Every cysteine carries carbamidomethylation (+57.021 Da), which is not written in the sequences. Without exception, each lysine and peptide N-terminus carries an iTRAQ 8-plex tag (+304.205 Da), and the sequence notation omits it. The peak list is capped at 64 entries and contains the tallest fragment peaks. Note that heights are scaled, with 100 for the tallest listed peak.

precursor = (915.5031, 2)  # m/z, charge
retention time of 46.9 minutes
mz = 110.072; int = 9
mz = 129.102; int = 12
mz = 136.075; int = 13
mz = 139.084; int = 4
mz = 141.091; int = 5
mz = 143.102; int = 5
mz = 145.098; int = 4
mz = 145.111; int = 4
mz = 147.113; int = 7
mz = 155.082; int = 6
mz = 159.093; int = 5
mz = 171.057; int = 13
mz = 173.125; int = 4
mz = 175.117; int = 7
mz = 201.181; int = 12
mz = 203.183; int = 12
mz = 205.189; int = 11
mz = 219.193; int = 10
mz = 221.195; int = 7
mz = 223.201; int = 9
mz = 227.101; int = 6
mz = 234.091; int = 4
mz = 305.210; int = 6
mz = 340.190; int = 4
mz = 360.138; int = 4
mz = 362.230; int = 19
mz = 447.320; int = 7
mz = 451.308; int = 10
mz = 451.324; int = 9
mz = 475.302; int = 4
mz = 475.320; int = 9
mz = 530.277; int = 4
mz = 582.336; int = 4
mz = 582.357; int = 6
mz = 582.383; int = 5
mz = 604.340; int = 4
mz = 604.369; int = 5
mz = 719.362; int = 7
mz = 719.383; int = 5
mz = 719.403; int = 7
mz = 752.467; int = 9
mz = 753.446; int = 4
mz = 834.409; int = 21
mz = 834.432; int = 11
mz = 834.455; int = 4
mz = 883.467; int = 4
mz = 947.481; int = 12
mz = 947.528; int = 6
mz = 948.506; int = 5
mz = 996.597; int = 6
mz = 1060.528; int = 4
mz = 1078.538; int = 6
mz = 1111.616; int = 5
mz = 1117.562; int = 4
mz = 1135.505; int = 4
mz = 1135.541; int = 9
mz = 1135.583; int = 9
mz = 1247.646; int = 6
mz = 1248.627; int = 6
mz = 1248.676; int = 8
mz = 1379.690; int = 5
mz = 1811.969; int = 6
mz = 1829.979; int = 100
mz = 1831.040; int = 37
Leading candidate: GIEDDLMGLMK
Certainty: 0.99
Alternative assignments: n/a
Modifications: only the fixed ones | Chemical formula: C65[13C]14H136N18[15N]2O24S2 | Theoretical neutral mass: 1828.9888 Da | Explained intensity: 27% | Backbone bonds with an ion: 10 of 10 | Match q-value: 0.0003 | Precursor neutral mass: 1828.992 Da | Stretches of unproven order: none
Fragment ions: 834.409 -> b5, 362.230 -> b1, 947.481 -> b6, 475.320 -> b2, 451.324 -> y1, 752.467 -> y4, 1135.541 -> b8, 447.320 -> a2, 996.597 -> y6, 1078.538 -> b7, 582.357 -> y2, 305.210 -> tag ion, 1248.627 -> b9, 1379.690 -> b10, 604.369 -> b3, 1111.616 -> y7, 719.383 -> b4, 1060.528 -> b7-H2O, 1117.562 -> b8-H2O

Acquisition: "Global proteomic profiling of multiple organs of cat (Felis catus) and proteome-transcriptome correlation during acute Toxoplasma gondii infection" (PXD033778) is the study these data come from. This sample is of Felis catus origin. Sample conditions: time: 7 days post-infection. Cleavage enzyme: trypsin. Acquired on TripleTOF 5600.